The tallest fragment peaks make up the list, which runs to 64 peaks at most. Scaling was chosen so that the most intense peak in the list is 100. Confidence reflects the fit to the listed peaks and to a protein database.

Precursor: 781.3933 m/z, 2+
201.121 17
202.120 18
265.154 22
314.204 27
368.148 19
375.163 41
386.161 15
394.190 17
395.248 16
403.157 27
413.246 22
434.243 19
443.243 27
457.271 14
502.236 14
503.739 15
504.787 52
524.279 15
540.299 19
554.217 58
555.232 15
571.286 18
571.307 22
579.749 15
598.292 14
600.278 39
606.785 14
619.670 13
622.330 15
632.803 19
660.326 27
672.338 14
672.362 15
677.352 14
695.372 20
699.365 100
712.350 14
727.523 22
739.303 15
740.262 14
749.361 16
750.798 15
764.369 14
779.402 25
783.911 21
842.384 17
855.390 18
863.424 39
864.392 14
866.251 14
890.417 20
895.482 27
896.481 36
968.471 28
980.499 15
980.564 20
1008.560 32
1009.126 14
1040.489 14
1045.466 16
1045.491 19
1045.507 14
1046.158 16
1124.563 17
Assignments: y2 at 265.15, y3 at 394.19, y4 at 554.22, y7 at 863.42, b2 at 201.12, b3 at 314.20, b4 at 443.24, b5 at 571.31, b6 at 699.37, b8 at 895.48, b9 at 1008.56, b7-NH3 at 779.40, a9 at 980.56, internal EQQ at 386.16
Hits:
#1 TVIEQQPVLC[Carbamidomethyl]EVF [99%]
Modifications: carbamidomethylation on C10 | Formula: C70H112N16O22S | Theoretical neutral mass: 1560.7858 Da | Share of listed intensity explained: 32% | Bond coverage: 9 of 12 | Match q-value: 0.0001 | Precursor neutral mass: 1560.772 Da | Peptide ends: one end was not made by the enzyme | Order taken from the database: T1-V2, P7-V8, V12-F13

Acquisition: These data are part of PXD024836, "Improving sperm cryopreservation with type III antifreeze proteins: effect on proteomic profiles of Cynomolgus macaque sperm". Recorded for this sample: organism: Macaca fascicularis; material: sperm. Protein cleavage by trypsin. Recorded on timsTOF Pro.